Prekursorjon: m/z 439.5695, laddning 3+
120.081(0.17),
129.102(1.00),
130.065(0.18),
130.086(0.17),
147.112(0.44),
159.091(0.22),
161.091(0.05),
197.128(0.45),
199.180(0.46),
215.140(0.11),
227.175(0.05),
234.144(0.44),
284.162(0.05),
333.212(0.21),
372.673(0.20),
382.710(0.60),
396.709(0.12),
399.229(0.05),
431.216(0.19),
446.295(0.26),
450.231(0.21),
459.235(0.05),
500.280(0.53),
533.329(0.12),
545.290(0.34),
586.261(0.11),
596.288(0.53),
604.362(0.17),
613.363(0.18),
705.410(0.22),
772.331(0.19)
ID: GQRDEWVIVSK
Assignment confidence: 0.99
Chemical formula: C58H93N17O18; Organism: Pseudomonas putida; Order not shown by the fragments: G1-E5
Explained peaks:
mz,ion
147.112,y1
234.144,y2
333.212,y3
446.295,y4
586.261,b5
772.331,b6
129.102,y1-H2O
130.086,y1-NH3
215.140,y4-NH3++
159.091,immonium W

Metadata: Source species: Pseudomonas putida KT2440. Conditions of this sample: strain: PaW85 (KT2440 isogenic); material: whole cells; genotype: rluA deletion; medium: M9 glucose + casamino acids; time: mid-log phase. The protease here was trypsin. Spectrometer: LTQ Orbitrap XL.